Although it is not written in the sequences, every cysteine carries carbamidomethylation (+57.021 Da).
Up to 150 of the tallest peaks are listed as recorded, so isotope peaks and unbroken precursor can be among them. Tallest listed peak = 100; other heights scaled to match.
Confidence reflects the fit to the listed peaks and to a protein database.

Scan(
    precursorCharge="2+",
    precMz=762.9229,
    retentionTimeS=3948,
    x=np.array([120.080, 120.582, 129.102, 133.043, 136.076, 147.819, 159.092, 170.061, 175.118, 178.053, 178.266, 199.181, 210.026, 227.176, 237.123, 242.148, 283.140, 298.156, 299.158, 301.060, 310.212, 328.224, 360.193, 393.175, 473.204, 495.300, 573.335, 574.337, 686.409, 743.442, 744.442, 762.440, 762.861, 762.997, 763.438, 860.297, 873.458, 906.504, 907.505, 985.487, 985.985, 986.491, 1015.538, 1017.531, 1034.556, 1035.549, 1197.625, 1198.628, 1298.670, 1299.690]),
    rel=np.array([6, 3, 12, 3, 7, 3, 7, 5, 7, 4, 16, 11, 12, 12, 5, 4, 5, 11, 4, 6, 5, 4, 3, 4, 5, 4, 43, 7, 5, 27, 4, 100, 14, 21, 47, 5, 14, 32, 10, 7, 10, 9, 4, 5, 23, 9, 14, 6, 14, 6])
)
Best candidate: ILTYQYGIPTSLR (very high)
Formula: C71H113N17O20
Monoisotopic mass: 1523.8348 Da
Precursor error: -2.3 ppm
Protein match: Trehalase (Treh, Q9JLT2)
Residues: 441-453
Taxon: Mus musculus
Residues the ladder does not order: G7-I8, P9-L12
Annotation: 136.08 (imm(Y)), 175.12 (y1), 199.18 (a2), 227.18 (b2), 310.21 (b3-H2O), 328.22 (b3), 393.18 (int. TYQ), 573.34 (y5), 574.34 (y5+i), 743.44 (y7), 744.44 (y7+i), 906.50 (y8), 907.51 (y8+i), 1017.53 (y9-NH3), 1034.56 (y9), 1197.63 (y10), 1198.63 (y10+i), 1298.67 (y11)

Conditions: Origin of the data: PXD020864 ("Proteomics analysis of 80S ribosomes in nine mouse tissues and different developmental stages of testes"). Material from Mus musculus was analysed. 80S monosomes isolated; proteins extracted in urea buffer, trypsin digested, desalted on tC18 Sep-Pak; nanoLC (Easy-nLC 1200, PepMap C18 trap and 25 cm analytical column) coupled to Orbitrap Fusion Lumos. The sample: material: kidney; time: adult; extract: 80S ribosome (monosome) proteins. The protein sample was treated with trypsin for digestion. Instrument used: Orbitrap Fusion Lumos. Fragmentation used: HCD.